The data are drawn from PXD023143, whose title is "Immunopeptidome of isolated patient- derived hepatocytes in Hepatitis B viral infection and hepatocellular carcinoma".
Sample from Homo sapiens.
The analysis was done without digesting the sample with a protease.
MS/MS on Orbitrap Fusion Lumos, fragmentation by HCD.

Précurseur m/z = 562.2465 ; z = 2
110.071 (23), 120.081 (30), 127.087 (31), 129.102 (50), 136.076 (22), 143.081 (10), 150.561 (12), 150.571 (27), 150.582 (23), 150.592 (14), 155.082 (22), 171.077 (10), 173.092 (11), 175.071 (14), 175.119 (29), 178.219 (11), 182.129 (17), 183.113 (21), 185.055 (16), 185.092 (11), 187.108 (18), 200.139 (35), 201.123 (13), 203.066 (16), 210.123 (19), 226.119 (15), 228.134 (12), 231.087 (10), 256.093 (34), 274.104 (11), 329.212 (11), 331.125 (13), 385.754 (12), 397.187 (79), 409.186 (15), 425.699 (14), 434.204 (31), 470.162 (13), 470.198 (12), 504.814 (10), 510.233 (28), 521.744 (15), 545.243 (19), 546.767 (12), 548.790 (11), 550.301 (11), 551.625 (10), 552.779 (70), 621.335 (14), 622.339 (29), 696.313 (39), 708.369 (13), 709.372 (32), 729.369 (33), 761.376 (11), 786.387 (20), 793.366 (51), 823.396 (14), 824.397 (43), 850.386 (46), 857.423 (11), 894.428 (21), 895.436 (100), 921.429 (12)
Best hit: DSAGPWTM[Oxidation]SR
ID confidence: 0.99
Mods: oxidation on M8 | Formula: C46H70N14O17S | Theoretical neutral mass: 1122.4764 Da | Precursor mass error: +1.8 ppm | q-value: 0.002 | Species: Homo sapiens
Matched peaks: 175.119 y1 +R, 409.186 y3 +M[Oxidation]S, 510.233 y4 +T, 696.313 y5 +W, 793.366 y6 +P, 397.187 y6^2+, 850.386 y7 +G, 425.699 y7^2+, 921.429 y8 +A, 203.066 b2 +DS, 274.104 b3 +A, 331.125 b4 +G, 729.369 y6-64, 786.387 y7-64, 857.423 y8-64, 185.055 b2-18, 256.093 b3-18, 175.071 a2, 226.119 AGP internal